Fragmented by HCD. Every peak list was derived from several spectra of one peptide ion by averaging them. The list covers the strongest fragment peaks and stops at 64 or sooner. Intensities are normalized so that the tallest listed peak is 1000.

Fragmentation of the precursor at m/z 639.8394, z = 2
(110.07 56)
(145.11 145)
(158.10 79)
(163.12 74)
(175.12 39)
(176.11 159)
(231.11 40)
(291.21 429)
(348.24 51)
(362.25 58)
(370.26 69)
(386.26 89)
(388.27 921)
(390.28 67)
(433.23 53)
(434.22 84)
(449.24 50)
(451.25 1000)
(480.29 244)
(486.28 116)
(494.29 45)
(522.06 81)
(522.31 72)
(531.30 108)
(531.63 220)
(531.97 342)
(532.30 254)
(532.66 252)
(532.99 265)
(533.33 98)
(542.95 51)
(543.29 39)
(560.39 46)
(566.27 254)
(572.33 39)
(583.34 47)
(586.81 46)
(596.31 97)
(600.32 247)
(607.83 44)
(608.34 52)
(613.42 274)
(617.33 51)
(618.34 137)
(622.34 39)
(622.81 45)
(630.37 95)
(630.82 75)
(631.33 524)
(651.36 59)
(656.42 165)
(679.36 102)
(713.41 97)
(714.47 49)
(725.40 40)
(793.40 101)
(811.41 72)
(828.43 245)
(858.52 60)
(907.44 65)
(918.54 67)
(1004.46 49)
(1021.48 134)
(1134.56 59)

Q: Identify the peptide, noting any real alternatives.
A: [iTRAQ4plex]-INNNIDC[Carbamidomethyl]K[iTRAQ4plex]
Confidence: almost certain, 99%

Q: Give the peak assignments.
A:
ion	m/z
cleaved tag	145.11
y1	291.21
y2-H2O	433.23
y2-NH3	434.22
y2	451.25
b3	486.28
y3	566.27
a4	572.33
b4	600.32
prec-NH3^2	631.33
y4	679.36
b5	713.41
y5	793.40
b6-NH3	811.41
b6	828.43
y6	907.44
y7-NH3	1004.46
y7	1021.48